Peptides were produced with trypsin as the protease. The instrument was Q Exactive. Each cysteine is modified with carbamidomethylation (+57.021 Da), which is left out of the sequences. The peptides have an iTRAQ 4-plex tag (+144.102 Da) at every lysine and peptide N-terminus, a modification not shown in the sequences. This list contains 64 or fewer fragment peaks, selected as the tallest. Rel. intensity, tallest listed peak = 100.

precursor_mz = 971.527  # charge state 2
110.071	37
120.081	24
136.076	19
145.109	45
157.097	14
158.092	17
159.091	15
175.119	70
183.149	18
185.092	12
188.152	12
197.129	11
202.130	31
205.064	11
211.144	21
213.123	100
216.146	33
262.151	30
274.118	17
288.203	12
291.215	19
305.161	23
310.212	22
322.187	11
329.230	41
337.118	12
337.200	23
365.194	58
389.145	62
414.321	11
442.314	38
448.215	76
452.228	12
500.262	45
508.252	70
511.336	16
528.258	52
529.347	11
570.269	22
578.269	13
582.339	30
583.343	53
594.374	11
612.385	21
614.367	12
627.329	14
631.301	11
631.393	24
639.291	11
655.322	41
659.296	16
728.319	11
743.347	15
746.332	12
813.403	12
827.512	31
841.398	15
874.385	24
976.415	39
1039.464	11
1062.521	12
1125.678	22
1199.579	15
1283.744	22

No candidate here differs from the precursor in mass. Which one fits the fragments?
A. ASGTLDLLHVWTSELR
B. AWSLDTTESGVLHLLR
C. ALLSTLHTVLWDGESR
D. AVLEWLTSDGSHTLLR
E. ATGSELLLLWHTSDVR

C fits best. Totals of matched b and y ions: 3 for A, 3 for B, 9 for C, 3 for D and 2 for E.

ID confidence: 0.99
Fragment matches:
imm H: 110.07
intact tag: 145.11
y1-NH3: 158.09
imm W: 159.09
y1: 175.12
a1: 188.15
b1: 216.15
y2: 262.15
b2: 329.23
a3: 414.32
b3: 442.31
y4: 448.22
b4-H2O: 511.34
b4: 529.35
b5-H2O: 612.39
y9: 1062.52
y10: 1199.58